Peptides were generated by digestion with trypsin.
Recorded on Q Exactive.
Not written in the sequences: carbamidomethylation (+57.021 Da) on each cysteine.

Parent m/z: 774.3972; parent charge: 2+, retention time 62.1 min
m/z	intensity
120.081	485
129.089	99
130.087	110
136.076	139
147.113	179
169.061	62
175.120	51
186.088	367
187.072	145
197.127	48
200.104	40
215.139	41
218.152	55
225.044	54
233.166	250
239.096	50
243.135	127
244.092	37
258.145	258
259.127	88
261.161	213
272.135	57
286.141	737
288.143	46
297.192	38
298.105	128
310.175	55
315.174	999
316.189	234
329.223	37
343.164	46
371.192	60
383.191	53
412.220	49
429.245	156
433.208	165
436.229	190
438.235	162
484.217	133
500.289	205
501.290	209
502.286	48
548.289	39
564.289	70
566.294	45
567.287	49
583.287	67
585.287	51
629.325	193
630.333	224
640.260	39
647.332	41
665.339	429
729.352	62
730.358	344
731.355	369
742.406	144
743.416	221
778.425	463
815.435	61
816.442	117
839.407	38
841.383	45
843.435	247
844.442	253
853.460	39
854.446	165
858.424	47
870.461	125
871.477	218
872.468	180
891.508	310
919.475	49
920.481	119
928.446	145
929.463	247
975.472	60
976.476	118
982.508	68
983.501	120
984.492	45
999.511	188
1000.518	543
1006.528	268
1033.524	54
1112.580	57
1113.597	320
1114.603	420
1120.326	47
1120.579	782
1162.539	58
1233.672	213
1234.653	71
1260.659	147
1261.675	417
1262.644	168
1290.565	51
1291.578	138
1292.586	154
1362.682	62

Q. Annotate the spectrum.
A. 175.120 = y1; 436.229 = y4; 564.289 = y5; 665.339 = y6; 778.425 = y7; 891.508 = y8; 1006.528 = y9; 1120.579 = y10; 1233.672 = y11; 1362.682 = y12; 186.088 = b2; 984.492 = b9; 1112.580 = b10; 647.332 = y6-H2O; 730.358 = y13-NH3^2+; 169.061 = b2-NH3; 298.105 = b3-NH3; 640.260 = b6-NH3; 343.164 = IND internal; 120.081 = imm(F)

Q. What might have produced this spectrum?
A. ANEINDLLTQGGFR 99%

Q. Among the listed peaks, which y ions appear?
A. y1, y4, y5, y6, y7, y8, y9, y10, y11 and y12.

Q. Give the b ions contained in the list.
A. b2, b9 and b10.